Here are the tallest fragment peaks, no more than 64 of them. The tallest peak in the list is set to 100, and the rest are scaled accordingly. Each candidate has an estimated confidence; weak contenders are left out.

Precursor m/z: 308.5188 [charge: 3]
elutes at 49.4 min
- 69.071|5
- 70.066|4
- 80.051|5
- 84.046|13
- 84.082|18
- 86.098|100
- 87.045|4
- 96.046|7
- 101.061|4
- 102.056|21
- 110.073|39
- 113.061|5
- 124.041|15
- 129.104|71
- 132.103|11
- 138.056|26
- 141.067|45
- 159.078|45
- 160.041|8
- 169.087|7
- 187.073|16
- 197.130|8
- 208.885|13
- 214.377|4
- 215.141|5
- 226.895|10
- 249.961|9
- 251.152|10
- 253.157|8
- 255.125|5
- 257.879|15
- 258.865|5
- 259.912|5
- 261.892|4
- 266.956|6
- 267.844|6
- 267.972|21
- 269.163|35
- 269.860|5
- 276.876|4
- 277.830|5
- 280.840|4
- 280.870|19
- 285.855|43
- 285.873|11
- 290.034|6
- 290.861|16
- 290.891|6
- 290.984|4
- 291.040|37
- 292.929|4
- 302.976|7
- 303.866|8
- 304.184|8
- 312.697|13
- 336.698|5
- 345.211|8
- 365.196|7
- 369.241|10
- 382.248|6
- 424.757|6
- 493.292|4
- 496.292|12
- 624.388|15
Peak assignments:
84.046 → immonium E-H2O
84.082 → immonium K-NH3
86.098 → immonium L/I
102.056 → immonium E
110.073 → immonium H
132.103 → y1
159.078 → a2
187.073 → b2
251.152 → y2-H2O
269.163 → y2
304.184 → y5-NH3++
312.697 → y5++
365.196 → internal NIH
369.241 → y6++
382.248 → y3
424.757 → y7-H2O++
493.292 → internal KNIH
496.292 → y4
624.388 → y5
Sequence: GEIKNIHL (very high)
Mods: none; Formula: C41H70N12O12; Precursor error: +11.8 ppm; Matched intensity: 43%; Backbone bonds with an ion: 6 of 7; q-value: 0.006; Neutral mass: 922.535 Da

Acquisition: The sample was sourced from Homo sapiens. No enzymatic digestion preceded the measurement of these peptides. Instrument = Q Exactive HF; fragmentation = HCD.